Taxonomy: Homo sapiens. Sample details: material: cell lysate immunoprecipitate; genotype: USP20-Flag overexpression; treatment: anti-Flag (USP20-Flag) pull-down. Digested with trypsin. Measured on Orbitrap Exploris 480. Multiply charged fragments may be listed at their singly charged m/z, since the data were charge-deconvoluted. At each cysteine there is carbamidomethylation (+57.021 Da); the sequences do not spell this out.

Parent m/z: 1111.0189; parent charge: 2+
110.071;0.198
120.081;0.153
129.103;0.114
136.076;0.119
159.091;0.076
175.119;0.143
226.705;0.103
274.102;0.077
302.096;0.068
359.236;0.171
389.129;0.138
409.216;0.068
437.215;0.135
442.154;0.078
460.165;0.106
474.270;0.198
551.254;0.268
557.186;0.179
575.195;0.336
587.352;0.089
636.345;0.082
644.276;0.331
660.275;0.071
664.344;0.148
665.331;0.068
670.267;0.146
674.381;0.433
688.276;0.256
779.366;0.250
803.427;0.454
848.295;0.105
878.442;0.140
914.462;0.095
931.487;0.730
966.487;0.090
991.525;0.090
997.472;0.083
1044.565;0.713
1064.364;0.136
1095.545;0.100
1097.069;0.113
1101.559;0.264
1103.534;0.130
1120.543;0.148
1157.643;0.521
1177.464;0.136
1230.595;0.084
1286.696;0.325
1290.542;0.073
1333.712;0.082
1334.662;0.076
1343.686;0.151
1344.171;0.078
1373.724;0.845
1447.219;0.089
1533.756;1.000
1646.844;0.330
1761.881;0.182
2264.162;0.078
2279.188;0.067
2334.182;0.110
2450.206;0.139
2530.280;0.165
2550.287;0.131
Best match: SGEDADLCSELLQESLDALR
Estimated confidence: 99%
Competing matches: -
Elemental formula: C90H149N25O38S
Intensity explained: 64%
Backbone bonds with an ion: 16 of 19
Source protein: E3 ubiquitin-protein ligase HERC2 (HERC2, O95714)
Neutral mass: 2220.023 Da
Order not fixed by the main ion series: S1-E3, A18-L19
Explained peaks: y1+ +R 175.119 | y3+ +AL 359.236 | y4+ +D 474.270 | y5+ +L 587.352 | y6+ +S 674.381 | y7+ +E 803.427 | y8+ +Q 931.487 | y9+ +L 1044.565 | y10+ +L 1157.643 | y11+ +E 1286.696 | y12+ +S 1373.724 | y13+ +C 1533.756 | y14+ +L 1646.844 | y15+ +D 1761.881 | b3+ +SGE 274.102 | b4+ +D 389.129 | b5+ +A 460.165 | b6+ +D 575.195 | b7+ +L 688.276 | b8+ +C 848.295 | b10+ +SE 1064.364 | b11+ +L 1177.464 | b12+ +L 1290.542 | y8-NH3+ 914.462 | b5-H2O+ 442.154 | b6-H2O+ 557.186 | b7-H2O+ 670.267 | GED internal 302.096